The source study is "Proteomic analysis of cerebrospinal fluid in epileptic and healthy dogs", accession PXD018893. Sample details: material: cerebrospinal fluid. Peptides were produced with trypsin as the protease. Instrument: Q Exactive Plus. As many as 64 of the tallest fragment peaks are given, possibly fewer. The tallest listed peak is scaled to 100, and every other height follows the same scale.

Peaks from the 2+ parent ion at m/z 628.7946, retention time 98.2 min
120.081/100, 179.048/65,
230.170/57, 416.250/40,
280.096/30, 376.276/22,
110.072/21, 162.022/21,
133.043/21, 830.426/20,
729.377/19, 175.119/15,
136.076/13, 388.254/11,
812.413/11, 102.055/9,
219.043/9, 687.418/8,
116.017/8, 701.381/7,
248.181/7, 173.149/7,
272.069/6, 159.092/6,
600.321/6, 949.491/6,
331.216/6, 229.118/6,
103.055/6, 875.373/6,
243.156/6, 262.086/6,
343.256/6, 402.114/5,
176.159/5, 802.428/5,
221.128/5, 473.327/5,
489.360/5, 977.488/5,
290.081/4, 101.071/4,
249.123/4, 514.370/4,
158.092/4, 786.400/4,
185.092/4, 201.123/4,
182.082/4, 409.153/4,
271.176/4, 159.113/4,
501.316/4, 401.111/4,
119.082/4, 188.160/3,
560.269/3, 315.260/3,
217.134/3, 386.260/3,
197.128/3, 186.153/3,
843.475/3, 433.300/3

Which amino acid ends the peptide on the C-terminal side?
Cysteine [C].

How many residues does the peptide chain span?
It has 8 residues.

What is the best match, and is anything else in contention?
(+229.16)-WPSETFTC(+57.02)
Match confidence: 98%

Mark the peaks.
120.08,imm(F)
179.05,y1
230.17,whole tag
416.25,b1
280.10,y2
133.04,imm(C(cam))
830.43,b5
729.38,b4
388.25,a1
812.41,b5-H2O
102.06,imm(E)
701.38,a4
159.09,imm(W)
262.09,y2-H2O
802.43,a5
221.13,int TF-CO
977.49,b6
249.12,int TF
185.09,int PS
409.15,y3-H2O

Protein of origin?
Ig-like domain-containing protein (A0A8C0M9A5), residues 273 to 280 (other genes whose proteins hold it: 33).